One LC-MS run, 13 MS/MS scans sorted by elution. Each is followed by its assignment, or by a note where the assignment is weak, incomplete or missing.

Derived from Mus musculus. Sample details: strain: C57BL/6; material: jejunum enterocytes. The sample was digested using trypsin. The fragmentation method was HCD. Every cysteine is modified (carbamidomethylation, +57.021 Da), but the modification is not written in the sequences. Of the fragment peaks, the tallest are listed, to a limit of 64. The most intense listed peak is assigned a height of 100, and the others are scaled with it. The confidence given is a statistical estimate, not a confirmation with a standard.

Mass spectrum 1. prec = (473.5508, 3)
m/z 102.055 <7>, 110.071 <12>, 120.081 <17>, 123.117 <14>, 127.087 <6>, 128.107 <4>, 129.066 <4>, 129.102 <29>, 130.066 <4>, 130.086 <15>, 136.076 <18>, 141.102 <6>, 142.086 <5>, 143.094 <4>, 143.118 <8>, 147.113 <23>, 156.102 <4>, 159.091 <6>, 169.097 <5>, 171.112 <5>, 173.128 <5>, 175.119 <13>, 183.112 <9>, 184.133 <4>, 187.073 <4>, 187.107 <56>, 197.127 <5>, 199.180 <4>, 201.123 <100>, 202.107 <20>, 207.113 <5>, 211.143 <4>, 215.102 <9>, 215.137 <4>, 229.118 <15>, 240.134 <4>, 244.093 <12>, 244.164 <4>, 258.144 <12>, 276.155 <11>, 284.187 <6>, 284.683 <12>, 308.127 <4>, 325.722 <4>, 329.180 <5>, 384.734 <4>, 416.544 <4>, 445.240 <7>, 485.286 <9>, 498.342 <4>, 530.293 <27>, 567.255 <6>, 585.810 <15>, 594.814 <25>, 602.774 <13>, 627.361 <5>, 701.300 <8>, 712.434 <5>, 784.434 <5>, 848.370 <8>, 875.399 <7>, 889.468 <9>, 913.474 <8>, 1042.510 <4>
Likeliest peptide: DVAGDIFHQ[Deamidated]QCK 0.45; alternatively DVAGDIFHQQ[Deamidated]CK 0.30; alternatively something unlisted 0.25
The doubt is over which residue is modified.
Assigned peaks (best match): 110.071 imm(H) | 120.081 imm(F) | 129.102 y(1)-H2O | 130.086 y(1)-NH3 | 147.113 y(1) | 187.107 a(2) | 215.102 b(2) | 244.093 internal-AGD | 258.144 a(3) | 567.255 y(9)(2+) | 602.774 y(10)(2+) | 701.300 y(5) | 848.370 y(6)

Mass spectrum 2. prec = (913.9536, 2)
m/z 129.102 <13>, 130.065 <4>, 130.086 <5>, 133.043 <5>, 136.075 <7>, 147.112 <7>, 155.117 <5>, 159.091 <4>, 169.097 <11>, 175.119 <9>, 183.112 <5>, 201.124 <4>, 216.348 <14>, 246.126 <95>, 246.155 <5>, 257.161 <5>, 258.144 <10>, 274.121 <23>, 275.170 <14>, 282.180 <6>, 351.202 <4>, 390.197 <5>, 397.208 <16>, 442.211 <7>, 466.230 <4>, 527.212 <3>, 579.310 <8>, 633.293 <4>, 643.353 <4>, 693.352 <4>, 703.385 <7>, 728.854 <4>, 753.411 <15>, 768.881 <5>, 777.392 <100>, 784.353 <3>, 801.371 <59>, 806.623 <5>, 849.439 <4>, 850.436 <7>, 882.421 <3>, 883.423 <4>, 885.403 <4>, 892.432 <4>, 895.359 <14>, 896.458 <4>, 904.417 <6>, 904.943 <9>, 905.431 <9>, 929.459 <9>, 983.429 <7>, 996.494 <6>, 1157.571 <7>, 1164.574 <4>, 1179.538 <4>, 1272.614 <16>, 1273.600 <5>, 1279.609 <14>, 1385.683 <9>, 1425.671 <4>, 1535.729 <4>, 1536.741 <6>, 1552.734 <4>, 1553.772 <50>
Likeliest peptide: CIPALDS[Formyl]LKPANEDQK 0.85; alternatively something unlisted 0.15
Calculated monoisotopic mass: 1825.8880 Da
Protein: 60 kDa heat shock protein, mitochondrial (Hspd1, P63038)
Taxon: Mus musculus
Residues the ladder does not order: C1-I2, S7-L8, P10-A11, N12-E13
Assigned peaks: 129.102 y(1)-H2O | 130.086 y(1)-NH3 | 133.043 a(1) | 147.112 y(1) | 169.097 internal-PA | 246.126 a(2) | 257.161 y(2)-H2O | 258.144 y(2)-NH3 | 274.121 b(2) | 275.170 y(2) | 282.180 internal-IPA | 390.197 y(3) | 397.208 internal-PALD | 442.211 b(4) | 527.212 internal-PANED | 633.293 y(5) | 693.352 y(12)(2+) | 728.854 y(13)(2+) | 768.881 y(14)-NH3(2+) | 777.392 y(14)(2+) | 784.353 y(7)-NH3 | 801.371 y(7) | 904.943 precursor-H2O(2+) | 905.431 precursor-NH3(2+) | 929.459 y(8) | 1157.571 y(10) | 1272.614 y(11) | 1385.683 y(12) | 1536.741 y(14)-NH3 | 1552.734 b(14) | 1553.772 y(14)

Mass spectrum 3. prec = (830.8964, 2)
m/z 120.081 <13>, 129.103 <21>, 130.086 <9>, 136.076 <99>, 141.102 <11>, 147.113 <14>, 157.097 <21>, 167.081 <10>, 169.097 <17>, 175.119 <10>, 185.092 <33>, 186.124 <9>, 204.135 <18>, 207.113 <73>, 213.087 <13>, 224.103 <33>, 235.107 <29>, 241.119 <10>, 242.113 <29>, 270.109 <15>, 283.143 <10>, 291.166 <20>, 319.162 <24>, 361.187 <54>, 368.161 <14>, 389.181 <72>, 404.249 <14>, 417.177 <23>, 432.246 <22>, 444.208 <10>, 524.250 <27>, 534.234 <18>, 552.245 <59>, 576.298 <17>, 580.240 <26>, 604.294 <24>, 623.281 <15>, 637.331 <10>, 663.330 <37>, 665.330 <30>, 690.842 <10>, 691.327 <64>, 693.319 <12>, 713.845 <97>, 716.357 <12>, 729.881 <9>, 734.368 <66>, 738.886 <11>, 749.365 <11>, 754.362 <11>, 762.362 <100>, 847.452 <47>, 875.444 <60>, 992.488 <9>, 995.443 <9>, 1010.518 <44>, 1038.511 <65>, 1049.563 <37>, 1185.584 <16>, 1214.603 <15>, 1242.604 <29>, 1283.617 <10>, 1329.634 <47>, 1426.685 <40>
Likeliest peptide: YAPSGFYIASGDIS[Formyl]GK 0.50; alternatively YAPSGFYIAS[Formyl]GDISGK 0.30; alternatively something unlisted 0.20
The doubt is over which residue is modified.
Assigned peaks (best match): 120.081 imm(F) | 129.103 y(1)-H2O | 130.086 y(1)-NH3 | 136.076 imm(Y) | 141.102 internal-AP-CO | 147.113 y(1) | 157.097 internal-PS-CO | 167.081 internal-PS-H2O | 169.097 internal-AP | 185.092 internal-PS | 186.124 y(2)-H2O | 204.135 y(2) | 207.113 a(2) | 224.103 internal-PSG-H2O | 235.107 b(2) | 242.113 internal-PSG | 319.162 y(3) | 368.161 internal-GFY | 389.181 internal-PSGF | 432.246 y(4) | 552.245 internal-PSGFY | 604.294 y(6) | 623.281 b(6) | 665.330 internal-PSGFYI | 691.327 y(7) | 713.845 y(14)(2+) | 749.365 y(15)(2+) | 762.362 y(8) | 875.444 y(9) | 1038.511 y(10) | 1185.584 y(11) | 1242.604 y(12) | 1329.634 y(13) | 1426.685 y(14)

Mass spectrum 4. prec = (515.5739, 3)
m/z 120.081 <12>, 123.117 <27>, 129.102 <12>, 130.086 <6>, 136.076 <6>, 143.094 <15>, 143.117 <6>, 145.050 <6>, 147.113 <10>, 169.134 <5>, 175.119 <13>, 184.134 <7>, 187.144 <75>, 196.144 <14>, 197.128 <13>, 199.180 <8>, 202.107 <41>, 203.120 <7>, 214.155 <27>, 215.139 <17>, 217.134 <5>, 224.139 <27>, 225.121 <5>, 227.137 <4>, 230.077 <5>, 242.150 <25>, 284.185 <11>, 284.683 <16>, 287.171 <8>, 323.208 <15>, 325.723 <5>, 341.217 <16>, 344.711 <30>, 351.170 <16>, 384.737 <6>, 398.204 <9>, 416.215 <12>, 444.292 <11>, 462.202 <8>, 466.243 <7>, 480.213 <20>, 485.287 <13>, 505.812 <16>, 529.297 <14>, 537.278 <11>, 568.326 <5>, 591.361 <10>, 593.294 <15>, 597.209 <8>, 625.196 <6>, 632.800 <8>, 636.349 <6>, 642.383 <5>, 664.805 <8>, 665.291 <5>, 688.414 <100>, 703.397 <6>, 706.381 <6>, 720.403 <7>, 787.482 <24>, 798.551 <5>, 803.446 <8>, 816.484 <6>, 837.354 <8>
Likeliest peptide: TLNDELEIIEGM[Oxidation]K plus an aluminium ion in place of three protons (+23.958 Da), site not determined 0.90
Protein: 60 kDa heat shock protein, mitochondrial (Hspd1, P63038)
Taxon: Mus musculus
Assigned peaks: 129.102 y(1)-H2O | 130.086 y(1)-NH3 | 147.113 y(1) | 187.144 a(2) | 197.128 b(2)-H2O | 215.139 b(2) | 287.171 y(3)-CH4SO | 351.170 y(3) | 416.215 y(4)-CH4SO | 462.202 y(4)-H2O | 466.243 y(8)-NH3(2+) | 480.213 y(4) | 529.297 y(5)-CH4SO | 593.294 y(5) | 597.209 b(5) | 642.383 y(6)-CH4SO | 706.381 y(6)

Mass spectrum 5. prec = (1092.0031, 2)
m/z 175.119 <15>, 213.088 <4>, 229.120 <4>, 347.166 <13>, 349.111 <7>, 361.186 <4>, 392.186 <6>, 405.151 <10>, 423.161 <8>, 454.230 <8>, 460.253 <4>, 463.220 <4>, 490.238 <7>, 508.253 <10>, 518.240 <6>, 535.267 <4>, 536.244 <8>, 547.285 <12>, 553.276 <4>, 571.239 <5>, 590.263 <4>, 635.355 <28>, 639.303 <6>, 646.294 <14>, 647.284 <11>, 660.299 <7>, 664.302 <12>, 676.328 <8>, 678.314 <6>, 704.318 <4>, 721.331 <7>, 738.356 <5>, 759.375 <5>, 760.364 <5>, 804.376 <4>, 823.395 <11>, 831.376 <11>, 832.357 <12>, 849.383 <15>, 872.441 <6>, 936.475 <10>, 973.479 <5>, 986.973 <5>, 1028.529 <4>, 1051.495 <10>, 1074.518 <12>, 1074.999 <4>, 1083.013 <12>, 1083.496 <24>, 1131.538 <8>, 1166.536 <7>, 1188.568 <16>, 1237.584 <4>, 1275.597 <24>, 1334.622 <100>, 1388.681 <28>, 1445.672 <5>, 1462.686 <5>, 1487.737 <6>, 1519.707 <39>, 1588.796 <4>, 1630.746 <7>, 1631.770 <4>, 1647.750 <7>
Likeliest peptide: GH[Oxidation]PDLQGQPADDIFESIGDR 0.70; alternatively something unlisted 0.30
Assigned peaks: 175.119 y(1) | 213.088 internal-PD | 229.120 internal-DL | 347.166 y(3) | 405.151 b(4)-H2O | 423.161 b(4) | 454.230 internal-PDLQ | 460.253 y(4) | 508.253 a(5) | 518.240 b(5)-H2O | 536.244 b(5) | 547.285 y(5) | 646.294 b(6)-H2O | 647.284 b(6)-NH3 | 664.302 b(6) | 676.328 y(6) | 721.331 b(7) | 760.364 y(14)(2+) | 823.395 y(7) | 831.376 b(8)-H2O | 832.357 b(8)-NH3 | 849.383 b(8) | 936.475 y(8) | 986.973 y(18)(2+) | 1051.495 y(9) | 1083.013 precursor-H2O(2+) | 1083.496 precursor-NH3(2+) | 1166.536 y(10) | 1237.584 y(11) | 1334.622 y(12) | 1445.672 y(13)-NH3 | 1462.686 y(13) | 1519.707 y(14) | 1630.746 y(15)-NH3 | 1647.750 y(15)

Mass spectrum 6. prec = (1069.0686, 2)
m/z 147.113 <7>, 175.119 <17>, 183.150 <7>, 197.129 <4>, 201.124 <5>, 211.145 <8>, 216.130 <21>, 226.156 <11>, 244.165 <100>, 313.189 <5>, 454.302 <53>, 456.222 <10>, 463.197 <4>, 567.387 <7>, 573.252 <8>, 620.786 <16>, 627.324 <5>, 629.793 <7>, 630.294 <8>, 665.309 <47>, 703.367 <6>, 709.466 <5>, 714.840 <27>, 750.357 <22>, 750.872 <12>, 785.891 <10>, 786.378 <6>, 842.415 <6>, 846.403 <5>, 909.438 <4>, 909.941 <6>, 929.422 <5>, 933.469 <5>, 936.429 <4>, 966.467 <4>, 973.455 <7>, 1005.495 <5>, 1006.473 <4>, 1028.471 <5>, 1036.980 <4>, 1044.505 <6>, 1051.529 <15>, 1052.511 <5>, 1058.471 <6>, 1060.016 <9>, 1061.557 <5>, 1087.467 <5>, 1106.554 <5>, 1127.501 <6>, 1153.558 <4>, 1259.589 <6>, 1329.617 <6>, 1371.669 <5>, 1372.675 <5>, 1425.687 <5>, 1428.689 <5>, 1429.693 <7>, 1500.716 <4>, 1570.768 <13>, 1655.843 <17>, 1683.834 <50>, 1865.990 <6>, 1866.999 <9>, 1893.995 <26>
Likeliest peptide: [Delta:H(2)C(2)]-RGTDECAIESIAVAAIPIPK 0.25; alternatively something unlisted 0.75
Assigned peaks: 147.113 y(1) | 183.150 internal-IP-CO | 201.124 internal-SI | 211.145 internal-IP | 226.156 y(2)-H2O | 244.165 y(2) | 313.189 internal-AVAA | 454.302 y(4) | 456.222 b(4) | 567.387 y(5) | 573.252 b(10)(2+) | 620.786 b(11)-H2O(2+) | 629.793 b(11)(2+) | 630.294 b(11)(2+) iso1 | 665.309 b(12)(2+) | 709.466 y(7) | 714.840 b(13)(2+) | 750.357 b(14)(2+) | 785.891 b(15)(2+) | 842.415 b(16)(2+) | 929.422 b(8) | 1058.471 b(9) | 1127.501 b(10)-H2O | 1329.617 b(12) | 1428.689 b(13) | 1429.693 b(13) iso1 | 1570.768 b(15) | 1655.843 a(16) | 1683.834 b(16) | 1865.990 a(18) | 1866.999 a(18) iso1 | 1893.995 b(18)

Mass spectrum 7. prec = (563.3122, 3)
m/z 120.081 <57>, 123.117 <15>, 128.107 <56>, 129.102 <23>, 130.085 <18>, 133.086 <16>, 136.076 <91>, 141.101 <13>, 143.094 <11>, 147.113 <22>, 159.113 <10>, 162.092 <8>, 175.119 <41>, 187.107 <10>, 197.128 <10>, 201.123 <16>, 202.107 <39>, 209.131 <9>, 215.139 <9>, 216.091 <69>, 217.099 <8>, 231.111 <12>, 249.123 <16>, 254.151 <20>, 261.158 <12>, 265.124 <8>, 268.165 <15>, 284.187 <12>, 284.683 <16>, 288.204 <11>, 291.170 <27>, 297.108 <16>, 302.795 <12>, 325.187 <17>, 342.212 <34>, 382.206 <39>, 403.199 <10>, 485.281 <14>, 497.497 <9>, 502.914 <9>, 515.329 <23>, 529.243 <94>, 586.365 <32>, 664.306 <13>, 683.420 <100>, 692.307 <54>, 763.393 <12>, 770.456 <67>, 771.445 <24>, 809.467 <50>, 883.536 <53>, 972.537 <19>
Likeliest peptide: [Delta:H(2)C(2)]-INAGM[Oxidation]YILSPAVLQR 0.90
Calculated monoisotopic mass: 1686.9127 Da
Protein: Mannose-1-phosphate guanylyltransferase catalytic subunit beta (Gmppb, Q8BTZ7)
Taxon: Mus musculus
Residues the ladder does not order: I1-N2, V12-Q14
Assigned peaks: 136.076 imm(Y) | 175.119 y(1) | 201.123 internal-LS | 254.151 b(2) | 268.165 internal-PAV | 325.187 b(3) | 342.212 y(6)(2+) | 382.206 b(4) | 515.329 y(4) | 529.243 b(5) | 586.365 y(5) | 683.420 y(6) | 692.307 b(6) | 770.456 y(7) | 883.536 y(8)

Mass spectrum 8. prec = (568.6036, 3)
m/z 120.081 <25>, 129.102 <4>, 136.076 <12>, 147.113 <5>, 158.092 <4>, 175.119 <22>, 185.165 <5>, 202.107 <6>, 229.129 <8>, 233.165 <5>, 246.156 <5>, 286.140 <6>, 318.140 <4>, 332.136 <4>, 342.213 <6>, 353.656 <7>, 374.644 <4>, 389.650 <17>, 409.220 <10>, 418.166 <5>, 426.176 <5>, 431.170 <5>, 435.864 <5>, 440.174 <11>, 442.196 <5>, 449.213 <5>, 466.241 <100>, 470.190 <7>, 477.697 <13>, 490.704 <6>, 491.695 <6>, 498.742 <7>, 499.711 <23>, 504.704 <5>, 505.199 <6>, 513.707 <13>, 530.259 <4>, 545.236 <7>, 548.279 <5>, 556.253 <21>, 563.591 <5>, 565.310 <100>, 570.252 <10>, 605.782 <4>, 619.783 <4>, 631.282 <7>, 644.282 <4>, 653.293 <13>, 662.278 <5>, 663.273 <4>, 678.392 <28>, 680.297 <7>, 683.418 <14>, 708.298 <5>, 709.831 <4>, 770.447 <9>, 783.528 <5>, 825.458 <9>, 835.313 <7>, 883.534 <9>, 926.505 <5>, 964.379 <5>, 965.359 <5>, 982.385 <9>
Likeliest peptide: DGLLPEDTFIVGYAR with a calcium ion in place of two protons (+37.947 Da) (unlocalised) 0.90
Protein: Glucose-6-phosphate 1-dehydrogenase X (G6pdx, Q00612)
Taxon: Mus musculus
Assigned peaks: 120.081 imm(F) | 136.076 imm(Y) | 158.092 y(1)-NH3 | 175.119 y(1) | 229.129 y(2)-NH3 | 246.156 y(2) | 286.140 b(3) | 409.220 y(3) | 449.213 y(4)-NH3 | 466.241 y(4) | 530.259 y(14)(3+) | 548.279 y(5)-NH3 | 565.310 y(5) | 644.282 y(11)-H2O(2+) | 653.293 y(11)(2+) | 678.392 y(6) | 709.831 y(12)(2+) | 825.458 y(7) | 926.505 y(8)

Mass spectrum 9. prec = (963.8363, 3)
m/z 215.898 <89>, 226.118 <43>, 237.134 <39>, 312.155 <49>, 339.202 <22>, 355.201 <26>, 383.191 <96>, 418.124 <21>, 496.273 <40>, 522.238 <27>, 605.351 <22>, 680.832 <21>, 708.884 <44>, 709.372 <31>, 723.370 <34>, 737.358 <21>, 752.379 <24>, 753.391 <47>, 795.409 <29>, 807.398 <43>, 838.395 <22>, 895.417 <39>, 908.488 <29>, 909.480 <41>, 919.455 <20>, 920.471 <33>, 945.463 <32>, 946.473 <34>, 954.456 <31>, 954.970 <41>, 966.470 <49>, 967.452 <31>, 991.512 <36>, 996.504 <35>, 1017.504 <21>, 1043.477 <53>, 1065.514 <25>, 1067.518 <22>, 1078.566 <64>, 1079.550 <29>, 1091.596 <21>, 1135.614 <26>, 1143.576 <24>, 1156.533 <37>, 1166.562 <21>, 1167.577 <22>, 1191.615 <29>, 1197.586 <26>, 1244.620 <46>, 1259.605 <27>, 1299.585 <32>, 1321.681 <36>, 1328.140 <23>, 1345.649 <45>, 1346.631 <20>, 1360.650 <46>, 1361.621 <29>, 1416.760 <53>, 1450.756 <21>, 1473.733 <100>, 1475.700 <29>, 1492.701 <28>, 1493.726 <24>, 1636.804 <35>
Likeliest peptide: [Delta:H(2)C(2)]-VADALANAAGHLDDLPGALSALSDLHAHK 0.35; alternatively something unlisted 0.65
Assigned peaks: 226.118 internal-PGA | 312.155 b(3) | 339.202 internal-LPGA | 383.191 b(4) | 496.273 b(5) | 605.351 y(5) | 680.832 b(14)(2+) | 708.884 y(14)(2+) | 737.358 b(15)(2+) | 752.379 b(8) | 807.398 y(7) | 991.512 y(9) | 996.504 y(19)-H2O(2+) | 1017.504 b(11) | 1078.566 y(10) | 1360.650 b(14) | 1416.760 y(14) | 1473.733 b(15)

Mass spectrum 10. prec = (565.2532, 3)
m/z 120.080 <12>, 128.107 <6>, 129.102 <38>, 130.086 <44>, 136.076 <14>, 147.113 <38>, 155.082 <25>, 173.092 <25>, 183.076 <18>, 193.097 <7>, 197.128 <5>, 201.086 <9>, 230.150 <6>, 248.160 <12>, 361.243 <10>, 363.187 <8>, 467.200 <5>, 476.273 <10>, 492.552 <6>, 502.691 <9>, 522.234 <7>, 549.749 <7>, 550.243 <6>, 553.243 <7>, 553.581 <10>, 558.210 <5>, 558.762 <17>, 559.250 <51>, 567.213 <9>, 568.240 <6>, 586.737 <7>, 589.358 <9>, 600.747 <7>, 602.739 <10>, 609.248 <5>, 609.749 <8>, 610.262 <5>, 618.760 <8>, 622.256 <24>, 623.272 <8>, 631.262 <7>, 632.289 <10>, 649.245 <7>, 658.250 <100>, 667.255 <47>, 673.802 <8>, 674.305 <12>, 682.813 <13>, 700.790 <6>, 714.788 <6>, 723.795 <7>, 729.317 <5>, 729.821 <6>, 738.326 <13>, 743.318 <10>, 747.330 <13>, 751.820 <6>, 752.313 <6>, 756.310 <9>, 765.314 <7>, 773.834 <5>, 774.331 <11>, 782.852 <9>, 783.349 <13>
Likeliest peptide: EAETFPFNPFDLTK, carrying a calcium ion in place of two protons (+37.947 Da) at an undetermined site 0.90
Protein: Catalase (Cat, P24270)
Taxon: Mus musculus
Assigned peaks: 120.080 imm(F) | 129.102 y(1)-H2O | 130.086 y(1)-NH3 | 147.113 y(1) | 173.092 a(2) | 183.076 b(2)-H2O | 201.086 b(2) | 230.150 y(2)-H2O | 248.160 y(2) | 361.243 y(3) | 522.234 y(13)(3+) | 549.749 y(9)-H2O(2+) | 550.243 y(9)-NH3(2+) | 559.250 precursor-H2O(3+) | 632.289 y(10)(2+) | 673.802 y(11)-H2O(2+) | 674.305 y(11)-NH3(2+) | 682.813 y(11)(2+) | 738.326 y(12)-H2O(2+) | 747.330 y(12)(2+) | 774.331 y(13)-NH3(2+) | 782.852 y(13)(2+) | 783.349 y(13)(2+) iso1

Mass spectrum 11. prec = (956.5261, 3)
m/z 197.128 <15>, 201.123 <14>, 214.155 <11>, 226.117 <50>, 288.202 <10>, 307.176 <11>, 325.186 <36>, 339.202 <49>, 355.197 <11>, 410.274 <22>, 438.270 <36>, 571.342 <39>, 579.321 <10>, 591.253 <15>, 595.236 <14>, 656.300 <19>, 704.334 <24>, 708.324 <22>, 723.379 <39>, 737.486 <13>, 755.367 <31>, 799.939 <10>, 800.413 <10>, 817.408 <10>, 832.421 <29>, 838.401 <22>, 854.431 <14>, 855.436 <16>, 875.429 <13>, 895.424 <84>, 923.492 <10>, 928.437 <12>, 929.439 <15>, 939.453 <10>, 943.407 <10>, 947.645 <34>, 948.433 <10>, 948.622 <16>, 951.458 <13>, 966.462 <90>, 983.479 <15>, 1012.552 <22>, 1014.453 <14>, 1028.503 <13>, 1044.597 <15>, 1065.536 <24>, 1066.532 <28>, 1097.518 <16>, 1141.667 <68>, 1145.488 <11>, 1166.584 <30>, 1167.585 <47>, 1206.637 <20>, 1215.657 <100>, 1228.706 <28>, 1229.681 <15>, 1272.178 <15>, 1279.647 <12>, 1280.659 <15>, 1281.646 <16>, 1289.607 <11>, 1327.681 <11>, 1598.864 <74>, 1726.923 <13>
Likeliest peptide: VPQLP[Oxidation]GFSWIKPCLSPPNIVYIGLR 0.20; alternatively VPQLPGFSW[Oxidation]IKPCLSPPNIVYIGLR 0.15; alternatively something unlisted 0.65
The doubt is over which residue is modified.
Assigned peaks (best match): 197.128 b(2) | 288.202 y(2) | 307.176 b(3)-H2O | 325.186 b(3) | 339.202 internal-PQL | 355.197 internal-QLP[Oxidation] | 410.274 a(4) | 438.270 b(4) | 571.342 y(10)(2+) | 591.253 internal-P[Oxidation]GFSW | 704.334 internal-P[Oxidation]GFSWI | 799.939 y(14)(2+) | 855.436 b(15)-NH3(2+) | 1028.503 b(9) | 1141.667 y(10) | 1206.637 y(21)-H2O(2+) | 1215.657 y(21)(2+) | 1228.706 y(11) | 1272.178 y(22)(2+) | 1598.864 y(14)

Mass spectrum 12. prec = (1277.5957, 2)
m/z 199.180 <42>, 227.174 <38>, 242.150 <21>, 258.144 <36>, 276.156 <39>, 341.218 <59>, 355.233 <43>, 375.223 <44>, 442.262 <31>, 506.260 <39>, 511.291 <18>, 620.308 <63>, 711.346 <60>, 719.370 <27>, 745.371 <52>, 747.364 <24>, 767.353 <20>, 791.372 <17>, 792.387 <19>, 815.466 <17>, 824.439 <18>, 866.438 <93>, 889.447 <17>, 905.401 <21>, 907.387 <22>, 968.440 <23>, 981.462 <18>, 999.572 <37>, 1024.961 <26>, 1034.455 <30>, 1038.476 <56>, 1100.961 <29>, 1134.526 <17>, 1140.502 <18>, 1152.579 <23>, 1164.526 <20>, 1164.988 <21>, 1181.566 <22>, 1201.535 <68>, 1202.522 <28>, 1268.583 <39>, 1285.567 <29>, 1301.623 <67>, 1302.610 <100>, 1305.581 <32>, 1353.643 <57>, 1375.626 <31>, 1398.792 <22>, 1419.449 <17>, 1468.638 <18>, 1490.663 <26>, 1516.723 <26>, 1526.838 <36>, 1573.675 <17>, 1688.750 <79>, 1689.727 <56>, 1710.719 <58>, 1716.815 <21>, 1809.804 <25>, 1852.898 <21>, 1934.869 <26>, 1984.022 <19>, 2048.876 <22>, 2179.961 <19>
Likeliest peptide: ILQSSSEVGYDAMLGDFVNMVEK plus a sodium ion in place of a proton (+21.982 Da), site not determined 0.90
Protein: 60 kDa heat shock protein, mitochondrial (Hspd1, P63038)
Taxon: Mus musculus
Assigned peaks: 199.180 a(2) | 227.174 b(2) | 242.150 internal-LQ | 258.144 y(2)-H2O | 276.156 y(2) | 355.233 b(3) | 375.223 y(3) | 442.262 b(4) | 506.260 y(4) | 511.291 b(5)-H2O | 620.308 y(5) | 719.370 y(6) | 745.371 b(7) | 866.438 y(7) | 905.401 y(16)(2+) | 981.462 y(8) | 1038.476 y(9) | 1164.526 y(21)(2+) | 1201.535 b(11) | 1268.583 precursor-H2O(2+) | 1353.643 y(12) | 1490.663 y(13) | 1516.723 b(14) | 1688.750 b(16) | 1710.719 y(15) | 1809.804 y(16) | 1934.869 b(18) | 2179.961 b(20)

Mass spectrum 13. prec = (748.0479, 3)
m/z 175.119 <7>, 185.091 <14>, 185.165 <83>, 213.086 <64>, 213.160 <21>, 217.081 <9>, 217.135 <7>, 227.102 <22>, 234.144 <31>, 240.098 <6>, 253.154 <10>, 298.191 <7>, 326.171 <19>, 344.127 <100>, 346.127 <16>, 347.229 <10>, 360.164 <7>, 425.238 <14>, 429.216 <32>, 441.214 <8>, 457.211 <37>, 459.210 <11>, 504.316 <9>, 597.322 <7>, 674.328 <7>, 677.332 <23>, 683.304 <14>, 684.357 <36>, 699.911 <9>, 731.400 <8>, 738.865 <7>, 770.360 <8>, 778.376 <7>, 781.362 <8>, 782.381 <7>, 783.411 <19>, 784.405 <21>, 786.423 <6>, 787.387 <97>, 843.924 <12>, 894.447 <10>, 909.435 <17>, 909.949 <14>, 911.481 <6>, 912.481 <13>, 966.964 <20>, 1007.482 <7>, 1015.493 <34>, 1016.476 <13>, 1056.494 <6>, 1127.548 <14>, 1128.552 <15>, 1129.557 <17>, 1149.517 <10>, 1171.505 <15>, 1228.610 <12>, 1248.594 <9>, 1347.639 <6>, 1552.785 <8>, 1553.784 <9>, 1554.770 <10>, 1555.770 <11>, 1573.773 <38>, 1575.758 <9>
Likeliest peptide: LVPDMIPEVVSEQVSSYLSK and a sodium ion in place of a proton (+21.982 Da), position not fixed by the fragments 0.90
Protein: Cytosolic non-specific dipeptidase (Cndp2, Q9D1A2)
Taxon: Mus musculus
Assigned peaks: 185.091 internal-PD-CO | 185.165 a(2) | 213.086 internal-PD | 213.160 b(2) | 217.081 internal-SE | 234.144 y(2) | 344.127 internal-PDM | 347.229 y(3) | 425.238 b(4) | 457.211 internal-PDMI | 597.322 y(5) | 677.332 y(18)(3+) | 684.357 y(6) | 738.865 y(13)(2+) | 778.376 y(14)-H2O(2+) | 783.411 y(7) | 787.387 y(14)(2+) | 843.924 y(15)(2+) | 894.447 y(8)-NH3 | 909.435 y(16)(2+) | 911.481 y(8) | 966.964 y(17)(2+) | 1015.493 y(18)(2+) | 1056.494 y(19)-NH3(2+) | 1127.548 y(10) | 1128.552 y(10) iso1 | 1129.557 y(10) iso2 | 1555.770 y(14)-H2O | 1573.773 y(14)